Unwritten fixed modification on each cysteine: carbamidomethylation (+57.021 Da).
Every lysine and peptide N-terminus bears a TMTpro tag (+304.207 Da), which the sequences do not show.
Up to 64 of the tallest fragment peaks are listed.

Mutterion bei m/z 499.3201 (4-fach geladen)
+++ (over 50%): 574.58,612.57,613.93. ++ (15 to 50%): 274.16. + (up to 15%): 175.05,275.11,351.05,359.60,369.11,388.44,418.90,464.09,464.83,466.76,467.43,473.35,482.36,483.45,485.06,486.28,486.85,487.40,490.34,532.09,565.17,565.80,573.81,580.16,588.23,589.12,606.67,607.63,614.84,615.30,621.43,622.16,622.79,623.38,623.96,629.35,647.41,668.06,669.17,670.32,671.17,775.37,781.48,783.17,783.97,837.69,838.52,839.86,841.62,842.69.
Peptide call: KVPEKPEVR
Assignment confidence: firm
Could also be: none
Modified residues: only the fixed ones
Elemental formula: C72[13C]21H159N17[15N]6O23
Backbone bonds with an ion: 4 of 8
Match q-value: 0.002
Taxon: Mus musculus
Neutral mass: 1993.251 Da
Matched peaks: 175.05 is y1; 274.16 is y2; 418.90 is b2^2; 466.76 is y5^2; 574.58 is b7^3; 580.16 is y7^2; 607.63 is b8^3

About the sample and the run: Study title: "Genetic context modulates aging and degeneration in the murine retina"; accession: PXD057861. The sample under study is from Mus musculus. Conditions of this sample: material: retina; mixed conditions: nine mouse strains at 4, 12 and 18 months, both sexes, plus pooled carrier channel. The sample was digested using trypsin. Data were collected with CID fragmentation on Orbitrap Eclipse. Expect fragment mass errors of up to 0.5 m/z.